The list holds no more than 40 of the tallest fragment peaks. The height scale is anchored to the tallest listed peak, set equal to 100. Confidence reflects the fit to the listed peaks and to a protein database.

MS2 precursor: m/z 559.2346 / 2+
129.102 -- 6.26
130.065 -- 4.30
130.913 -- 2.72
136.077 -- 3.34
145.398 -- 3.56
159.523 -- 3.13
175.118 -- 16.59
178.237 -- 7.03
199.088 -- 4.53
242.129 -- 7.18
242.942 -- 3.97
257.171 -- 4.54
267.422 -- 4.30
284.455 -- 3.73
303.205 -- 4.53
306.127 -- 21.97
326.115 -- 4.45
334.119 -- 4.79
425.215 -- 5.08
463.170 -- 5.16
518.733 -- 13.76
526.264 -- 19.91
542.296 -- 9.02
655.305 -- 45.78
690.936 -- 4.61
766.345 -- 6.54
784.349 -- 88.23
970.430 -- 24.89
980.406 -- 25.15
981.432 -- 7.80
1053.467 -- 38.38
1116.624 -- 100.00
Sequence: M[+15.9949]WEETSYR, probability 0.99
Modified residues: oxidation on M1 | Bonds covered: 6 of 7 | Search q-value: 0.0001 | Observed mass: 1116.455 Da
Fragment assignments:
129.102 -- 6.26 "unassigned"
130.065 -- 4.30 "unassigned"
130.913 -- 2.72 "unassigned"
136.077 -- 3.34 "imm. Y"
145.398 -- 3.56 "unassigned"
159.523 -- 3.13 "unassigned"
175.118 -- 16.59 "y1"
178.237 -- 7.03 "unassigned"
199.088 -- 4.53 "unassigned"
242.129 -- 7.18 "unassigned"
242.942 -- 3.97 "unassigned"
257.171 -- 4.54 "unassigned"
267.422 -- 4.30 "unassigned"
284.455 -- 3.73 "unassigned"
303.205 -- 4.53 "unassigned"
306.127 -- 21.97 "a2"
326.115 -- 4.45 "unassigned"
334.119 -- 4.79 "b2"
425.215 -- 5.08 "y3"
463.170 -- 5.16 "b3"
518.733 -- 13.76 "unassigned"
526.264 -- 19.91 "y4"
542.296 -- 9.02 "unassigned"
655.305 -- 45.78 "y5"
690.936 -- 4.61 "unassigned"
766.345 -- 6.54 "y6-H2O"
784.349 -- 88.23 "y6"
970.430 -- 24.89 "y7"
980.406 -- 25.15 "unassigned"
981.432 -- 7.80 "unassigned"
1053.467 -- 38.38 "unassigned"
1116.624 -- 100.00 "unassigned"

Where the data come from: Species listed for the study: Spodoptera frugiperda and Trichoplusia ni. Cleaved with trypsin. Fragments with a clear isotope pattern were recalculated as singly charged ions.